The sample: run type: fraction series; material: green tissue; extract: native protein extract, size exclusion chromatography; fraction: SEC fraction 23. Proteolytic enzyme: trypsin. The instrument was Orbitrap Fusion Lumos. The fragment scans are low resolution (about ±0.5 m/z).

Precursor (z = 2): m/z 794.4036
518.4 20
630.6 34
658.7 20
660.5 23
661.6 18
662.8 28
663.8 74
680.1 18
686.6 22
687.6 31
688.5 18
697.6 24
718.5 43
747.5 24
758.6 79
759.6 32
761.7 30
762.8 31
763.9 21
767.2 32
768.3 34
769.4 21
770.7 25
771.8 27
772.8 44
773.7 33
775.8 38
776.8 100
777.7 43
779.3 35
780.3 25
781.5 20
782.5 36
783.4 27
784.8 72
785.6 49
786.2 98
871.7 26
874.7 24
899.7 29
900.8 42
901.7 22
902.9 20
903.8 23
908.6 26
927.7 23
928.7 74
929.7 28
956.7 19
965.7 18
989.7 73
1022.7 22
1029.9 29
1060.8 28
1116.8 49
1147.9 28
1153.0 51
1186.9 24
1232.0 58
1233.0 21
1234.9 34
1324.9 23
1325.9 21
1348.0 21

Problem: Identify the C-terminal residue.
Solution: Arginine, symbol R.

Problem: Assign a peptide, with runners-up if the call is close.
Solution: GEGIDSTGLQEVNLR
P(correct): 0.99

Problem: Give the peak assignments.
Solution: 630.6: y5, 660.5: b7, 758.6: y6, 759.6: y6 iso1, 871.7: y7, 928.7: y8, 929.7: y8 iso1, 1029.9: y9, 1116.8: y10, 1186.9: b12, 1232.0: y11, 1233.0: y11 iso1